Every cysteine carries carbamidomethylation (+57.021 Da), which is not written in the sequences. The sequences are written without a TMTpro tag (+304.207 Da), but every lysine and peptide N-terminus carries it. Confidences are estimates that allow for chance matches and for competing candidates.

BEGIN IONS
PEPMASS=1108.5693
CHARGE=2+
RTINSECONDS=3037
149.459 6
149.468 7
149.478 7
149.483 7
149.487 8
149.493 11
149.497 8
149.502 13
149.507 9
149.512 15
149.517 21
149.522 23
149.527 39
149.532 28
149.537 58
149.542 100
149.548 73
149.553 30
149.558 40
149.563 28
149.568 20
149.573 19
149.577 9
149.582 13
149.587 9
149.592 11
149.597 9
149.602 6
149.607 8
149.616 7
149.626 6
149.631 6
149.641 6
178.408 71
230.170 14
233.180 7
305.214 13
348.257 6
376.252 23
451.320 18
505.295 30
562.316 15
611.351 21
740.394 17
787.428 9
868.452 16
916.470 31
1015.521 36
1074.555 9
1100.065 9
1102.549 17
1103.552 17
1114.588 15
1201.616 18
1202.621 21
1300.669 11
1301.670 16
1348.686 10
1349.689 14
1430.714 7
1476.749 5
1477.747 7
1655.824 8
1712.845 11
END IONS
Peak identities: whole tag = 305.214, a1 = 348.257, b1 = 376.252, y1 = 451.320, b2 = 505.295, b3 = 562.316, y2 = 611.351, y3 = 740.394, b5 = 787.428, y4 = 868.452, b6 = 916.470, y5 = 1015.521, a7 = 1074.555, parent-NH3 2+ = 1100.065, b7 = 1102.549, b7 13C = 1103.552, y6 = 1114.588, b8 = 1201.616, b8 13C = 1202.621, y7 = 1300.669, y7 13C = 1301.670, b9 = 1348.686, b9 13C = 1349.689, b10 = 1476.749, b10 13C = 1477.747
Possible identities: {"AEGPQEWVFQECK": 0.99}
Modified residues: only the fixed ones
Calculated monoisotopic mass: 2215.1229 Da
Error: +0.5 ppm
Matched intensity: 34%
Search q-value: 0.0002
Protein: Insulin-degrading enzyme (IDE, P14735)
Location: 403-415
Species: Homo sapiens
Precursor neutral mass: 2215.124 Da
Stretches of unproven order: P4-Q5

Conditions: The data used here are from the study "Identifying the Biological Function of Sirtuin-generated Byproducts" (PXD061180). In terms of species, the sample is from Homo sapiens. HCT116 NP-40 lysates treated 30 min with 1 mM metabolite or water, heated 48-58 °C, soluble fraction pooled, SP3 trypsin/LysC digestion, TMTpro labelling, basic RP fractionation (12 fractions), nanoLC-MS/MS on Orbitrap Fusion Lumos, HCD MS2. Sample conditions: strain: HCT116; material: cell lysate; extract: soluble fraction after 48-58 °C heat gradient; multiplexed treatments: water control, O-acetyl-ADP-ribose, ADP-ribose, nicotinamide, NAD, AMP (1 mM each). Protease: trypsin. Data were collected with HCD fragmentation on Orbitrap Fusion Lumos.